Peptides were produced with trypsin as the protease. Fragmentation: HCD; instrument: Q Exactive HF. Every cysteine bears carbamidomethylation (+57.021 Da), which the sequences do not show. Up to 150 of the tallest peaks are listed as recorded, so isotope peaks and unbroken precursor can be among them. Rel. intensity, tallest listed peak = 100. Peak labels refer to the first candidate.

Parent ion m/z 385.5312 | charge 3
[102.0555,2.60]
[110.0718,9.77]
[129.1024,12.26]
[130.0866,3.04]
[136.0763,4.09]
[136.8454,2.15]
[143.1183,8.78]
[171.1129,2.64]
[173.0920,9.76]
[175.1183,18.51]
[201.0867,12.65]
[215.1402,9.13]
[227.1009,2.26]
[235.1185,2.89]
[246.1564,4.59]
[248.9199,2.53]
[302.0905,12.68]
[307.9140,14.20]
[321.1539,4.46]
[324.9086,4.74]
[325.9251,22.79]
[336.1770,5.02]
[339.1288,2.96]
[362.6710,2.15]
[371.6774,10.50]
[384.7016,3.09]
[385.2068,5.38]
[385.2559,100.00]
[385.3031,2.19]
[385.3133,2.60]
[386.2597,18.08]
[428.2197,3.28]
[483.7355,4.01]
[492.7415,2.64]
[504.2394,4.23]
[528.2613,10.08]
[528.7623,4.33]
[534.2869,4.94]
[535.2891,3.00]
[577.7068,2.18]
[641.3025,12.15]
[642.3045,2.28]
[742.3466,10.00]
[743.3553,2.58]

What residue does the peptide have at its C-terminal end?
Arginine (R).

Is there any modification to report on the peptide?
No, there is none to report.

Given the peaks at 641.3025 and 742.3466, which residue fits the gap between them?
The distance between the peaks is 101.0441, which fits the residue mass of threonine (T), 101.0477.

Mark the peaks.
ion	m/z
y1	175.1183
y2	246.1564
y4	504.2394
y5	641.3025
y5^2	321.1539
y6	742.3466
y6^2	371.6774
y7^2	428.2197
y8^2	492.7415
y9^2	528.2613
b2	171.1129
y6-18^2	362.6710
y8-18^2	483.7355
a2	143.1183
internal-AE-28	173.0920
internal-AE	201.0867
internal-LT	215.1402
immonium E	102.0555
immonium H	110.0718
y9^2 iso1	528.7623
y5 iso1	642.3045
y6 iso1	743.3553

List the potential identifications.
{"VAELTHEEAR": "confident, 99%"}